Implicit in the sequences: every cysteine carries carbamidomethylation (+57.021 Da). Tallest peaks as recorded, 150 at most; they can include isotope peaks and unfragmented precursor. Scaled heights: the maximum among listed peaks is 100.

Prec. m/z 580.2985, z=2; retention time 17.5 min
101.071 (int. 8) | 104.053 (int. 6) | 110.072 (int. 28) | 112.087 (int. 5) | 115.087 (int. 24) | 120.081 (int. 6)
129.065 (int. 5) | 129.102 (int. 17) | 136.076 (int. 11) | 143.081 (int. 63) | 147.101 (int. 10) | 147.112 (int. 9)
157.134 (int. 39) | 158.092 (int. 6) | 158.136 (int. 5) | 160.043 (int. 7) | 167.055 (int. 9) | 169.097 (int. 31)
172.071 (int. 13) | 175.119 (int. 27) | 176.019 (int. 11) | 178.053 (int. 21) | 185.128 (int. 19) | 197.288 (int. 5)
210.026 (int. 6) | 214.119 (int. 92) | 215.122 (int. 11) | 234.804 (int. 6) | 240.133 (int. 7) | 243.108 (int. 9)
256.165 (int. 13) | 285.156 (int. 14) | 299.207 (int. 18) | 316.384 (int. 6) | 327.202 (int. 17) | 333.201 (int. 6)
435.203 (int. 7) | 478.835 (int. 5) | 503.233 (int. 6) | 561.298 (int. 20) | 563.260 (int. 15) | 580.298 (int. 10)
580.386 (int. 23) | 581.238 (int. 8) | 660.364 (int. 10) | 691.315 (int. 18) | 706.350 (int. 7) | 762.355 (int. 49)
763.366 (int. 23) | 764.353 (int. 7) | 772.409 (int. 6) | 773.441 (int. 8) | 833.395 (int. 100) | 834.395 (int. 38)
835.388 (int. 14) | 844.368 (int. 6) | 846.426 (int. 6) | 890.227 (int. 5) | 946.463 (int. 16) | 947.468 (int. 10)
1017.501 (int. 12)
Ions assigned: 833.395 [y_7+], 214.119 [b_3+], 143.081 [b_2+], 762.355 [y_6+], 157.134 [internal-AI-CO], 834.395 [y_7+ isotope], 175.119 [y_1+], 115.087 [a_2+], 185.128 [internal-AI], 299.207 [a_4+], 691.315 [y_5+], 327.202 [b_4+], 563.260 [y_4+], 256.165 [internal-AAI], 215.122 [b_3+ isotope], 580.298 [p++], 101.071 [imm(Q)], 435.203 [y_3+], 104.053 [imm(M)], 158.092 [y_1-NH3+], 112.087 [imm(R-NH3)], 158.136 [internal-AI-CO isotope]
Top candidate: AAAIAAQQMER
Conf.: near certain, 99%
Modified residues: none
Elemental formula: C47H82N16O16S
Monoisotopic mass: 1158.5815 Da
Bond coverage: 8 of 10
Source protein: Uncharacterized protein (CHLRE_13g567500v5, A0A2K3CZI3)
Location: 1909-1919
Organism: Chlamydomonas reinhardtii
Residues whose order the peaks leave open: M9-E10

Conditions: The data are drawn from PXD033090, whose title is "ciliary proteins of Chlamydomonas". The sample was taken from Chlamydomonas reinhardtii. Sample conditions: strain: 21gr (CC-1690, mt+); genotype: wild type; material: cilia. Peptides were produced with trypsin as the protease. The instrument was Q Exactive HF, and the fragmentation method was HCD.